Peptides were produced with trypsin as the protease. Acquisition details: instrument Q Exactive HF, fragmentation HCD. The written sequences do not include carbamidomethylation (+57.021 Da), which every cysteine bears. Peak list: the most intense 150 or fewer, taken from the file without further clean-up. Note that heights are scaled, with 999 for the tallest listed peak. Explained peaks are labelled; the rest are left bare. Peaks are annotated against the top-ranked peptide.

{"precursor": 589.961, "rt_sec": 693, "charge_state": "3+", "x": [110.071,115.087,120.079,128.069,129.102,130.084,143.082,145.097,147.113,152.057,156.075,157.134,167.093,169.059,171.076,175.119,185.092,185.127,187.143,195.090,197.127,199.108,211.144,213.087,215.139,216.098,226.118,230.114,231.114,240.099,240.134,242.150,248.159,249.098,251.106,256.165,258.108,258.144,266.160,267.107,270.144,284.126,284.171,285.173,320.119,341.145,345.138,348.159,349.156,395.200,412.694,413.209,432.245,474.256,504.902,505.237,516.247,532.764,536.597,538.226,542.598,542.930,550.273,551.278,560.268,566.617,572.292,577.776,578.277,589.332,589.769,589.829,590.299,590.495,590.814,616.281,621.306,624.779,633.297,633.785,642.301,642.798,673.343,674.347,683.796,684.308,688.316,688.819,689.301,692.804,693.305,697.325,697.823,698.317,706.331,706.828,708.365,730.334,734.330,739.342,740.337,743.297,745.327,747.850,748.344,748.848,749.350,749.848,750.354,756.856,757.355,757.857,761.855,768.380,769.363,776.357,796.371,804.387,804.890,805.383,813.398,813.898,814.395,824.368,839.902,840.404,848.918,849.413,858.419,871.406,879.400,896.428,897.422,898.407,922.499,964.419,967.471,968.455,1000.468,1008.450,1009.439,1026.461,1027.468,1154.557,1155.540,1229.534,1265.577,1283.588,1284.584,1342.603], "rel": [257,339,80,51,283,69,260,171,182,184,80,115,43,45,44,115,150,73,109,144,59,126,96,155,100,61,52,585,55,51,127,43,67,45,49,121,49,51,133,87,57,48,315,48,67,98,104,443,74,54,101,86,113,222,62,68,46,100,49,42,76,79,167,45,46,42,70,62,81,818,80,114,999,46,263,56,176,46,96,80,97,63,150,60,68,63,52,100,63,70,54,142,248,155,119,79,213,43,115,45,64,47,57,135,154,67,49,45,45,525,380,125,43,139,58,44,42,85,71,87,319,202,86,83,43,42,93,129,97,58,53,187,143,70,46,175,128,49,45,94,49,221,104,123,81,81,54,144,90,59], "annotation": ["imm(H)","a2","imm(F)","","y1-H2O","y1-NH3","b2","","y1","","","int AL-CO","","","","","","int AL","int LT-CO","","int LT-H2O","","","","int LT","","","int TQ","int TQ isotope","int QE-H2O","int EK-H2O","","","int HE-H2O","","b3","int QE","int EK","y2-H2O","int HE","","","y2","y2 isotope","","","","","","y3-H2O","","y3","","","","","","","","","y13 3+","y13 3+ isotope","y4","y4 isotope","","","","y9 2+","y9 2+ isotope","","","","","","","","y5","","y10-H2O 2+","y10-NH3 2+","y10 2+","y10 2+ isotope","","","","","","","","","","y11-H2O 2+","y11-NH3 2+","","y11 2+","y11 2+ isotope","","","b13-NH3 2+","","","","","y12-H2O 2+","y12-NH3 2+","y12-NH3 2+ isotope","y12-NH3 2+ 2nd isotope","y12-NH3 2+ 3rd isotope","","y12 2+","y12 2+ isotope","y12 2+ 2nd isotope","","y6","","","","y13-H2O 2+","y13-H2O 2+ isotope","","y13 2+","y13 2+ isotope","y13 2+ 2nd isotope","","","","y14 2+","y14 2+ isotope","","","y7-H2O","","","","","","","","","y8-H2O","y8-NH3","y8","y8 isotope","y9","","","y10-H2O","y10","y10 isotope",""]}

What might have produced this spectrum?
AALTQEKEEFAHEHK
Confidence: high